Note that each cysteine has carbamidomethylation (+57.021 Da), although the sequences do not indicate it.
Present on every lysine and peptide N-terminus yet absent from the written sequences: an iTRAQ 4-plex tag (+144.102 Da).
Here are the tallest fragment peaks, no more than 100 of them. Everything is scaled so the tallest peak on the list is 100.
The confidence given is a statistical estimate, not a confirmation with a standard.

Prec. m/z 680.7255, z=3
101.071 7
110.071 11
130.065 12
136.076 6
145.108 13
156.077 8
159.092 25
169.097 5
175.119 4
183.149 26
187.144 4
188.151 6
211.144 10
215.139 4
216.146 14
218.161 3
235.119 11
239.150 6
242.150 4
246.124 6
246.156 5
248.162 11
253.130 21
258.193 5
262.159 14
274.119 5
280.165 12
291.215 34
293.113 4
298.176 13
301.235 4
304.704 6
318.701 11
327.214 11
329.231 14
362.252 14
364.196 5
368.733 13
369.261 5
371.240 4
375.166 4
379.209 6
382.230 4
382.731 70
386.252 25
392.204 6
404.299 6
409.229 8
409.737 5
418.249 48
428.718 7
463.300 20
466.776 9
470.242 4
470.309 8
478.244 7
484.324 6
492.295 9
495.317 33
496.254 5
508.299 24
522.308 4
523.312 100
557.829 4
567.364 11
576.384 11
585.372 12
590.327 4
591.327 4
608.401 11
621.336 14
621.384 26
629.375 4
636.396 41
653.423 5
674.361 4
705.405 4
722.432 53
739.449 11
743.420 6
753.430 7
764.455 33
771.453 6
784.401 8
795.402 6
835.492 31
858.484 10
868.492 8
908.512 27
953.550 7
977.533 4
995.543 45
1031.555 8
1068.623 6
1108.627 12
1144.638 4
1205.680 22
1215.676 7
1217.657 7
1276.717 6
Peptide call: LQHIQAPLSWTLVRPH
Estimated probability: 0.99
Modified residues: only the fixed ones
Calculated monoisotopic mass: 2039.1550 Da
Error: -0.2 ppm
Explained intensity: 68%
Bonds covered: 15 of 15
Protein's organism: Mus musculus
Stretches of unproven order: none
Fragment assignments:
b3 523.312
b5^2 382.731
y6 722.432
b6^2 418.249
y8 995.543
b4 636.396
b5 764.455
a3 495.317
b6 835.492
y7 908.512
PL-CO internal 183.149
y5 621.384
b2 386.252
imm(W) 159.092
y4 508.299
y10 1205.680
y2 253.130
b3^2 262.159
tag ion 145.108
PLS internal 298.176
y9 1108.627
PLS-H2O internal 280.165
imm(H) 110.071
b4^2 318.701
a4 608.401
y2-H2O 235.119
PL internal 211.144
b7^2 466.776
TLVR internal 470.309
y3 409.229
y1 156.077
imm(Q) 101.071
y3-NH3 392.204
SW-CO internal 246.124
QHI internal 379.209
y11 1276.717
b1 258.193
LVR internal 369.261
AP internal 169.097
b6-NH3^2 409.737
SW internal 274.119
TL-CO internal 187.144
b9-H2O^2 557.829
TL internal 215.139
SWT internal 375.166
IQ internal 242.150
y8-H2O 977.533
y6-NH3 705.405

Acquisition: Taxonomy: Mus musculus. The sample: material: sperm; itraq mix: Cmtm4 knockout and wild type. The peptides come from proteins digested with trypsin. MS instrument: Q Exactive.